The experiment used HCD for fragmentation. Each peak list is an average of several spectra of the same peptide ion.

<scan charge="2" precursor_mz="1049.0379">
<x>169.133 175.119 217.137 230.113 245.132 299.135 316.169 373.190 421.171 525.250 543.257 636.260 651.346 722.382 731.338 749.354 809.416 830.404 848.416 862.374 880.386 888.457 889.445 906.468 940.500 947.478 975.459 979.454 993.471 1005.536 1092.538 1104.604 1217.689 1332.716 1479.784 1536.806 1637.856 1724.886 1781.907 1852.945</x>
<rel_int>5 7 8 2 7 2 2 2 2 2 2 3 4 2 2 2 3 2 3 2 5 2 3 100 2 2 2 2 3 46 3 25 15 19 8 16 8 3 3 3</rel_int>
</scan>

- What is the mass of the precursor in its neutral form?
  A neutral mass of 2096.061 Da follows from (m/z − 1.00728) × 2.

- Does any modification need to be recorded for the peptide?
  No, none.

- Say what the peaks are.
  175.119 -> y1 +R; 651.346 -> y5; 722.382 -> y6 +A; 809.416 -> y7 +S; 906.468 -> y8 +P; 1005.536 -> y9 +V; 1104.604 -> y10 +V; 1217.689 -> y11 +L; 1332.716 -> y12 +D; 1479.784 -> y13 +F; 1536.806 -> y14 +G; 1637.856 -> y15 +T; 1724.886 -> y16 +S; 1781.907 -> y17 +G; 1852.945 -> y18 +A; 245.132 -> b2 +LM; 316.169 -> b3 +A; 373.190 -> b4 +G; 880.386 -> b9; 993.471 -> b10 +L; 1092.538 -> b11 +V; 888.457 -> y8-18; 889.445 -> y8-17; 543.257 -> b6-18; 862.374 -> b9-18; 975.459 -> b10-18; 217.137 -> a2; 421.171 -> TGFD internal

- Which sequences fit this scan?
  LMAGSTGFDLVVPSASFLER - 99%

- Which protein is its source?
  Putrescine-binding periplasmic protein PotF (potF, P31133), residues 72 to 91.

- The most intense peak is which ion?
  Identity of m/z 906.468: y8 - the last 8 residues (PSASFLER), charge 1+.

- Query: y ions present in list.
  y1, y5, y6, y7, y8, y9, y10, y11, y12, y13, y14, y15, y16, y17 and y18.

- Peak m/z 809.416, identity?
  The m/z 809.416 peak is y7, meaning the last 7 residues (SASFLER), charge 1+.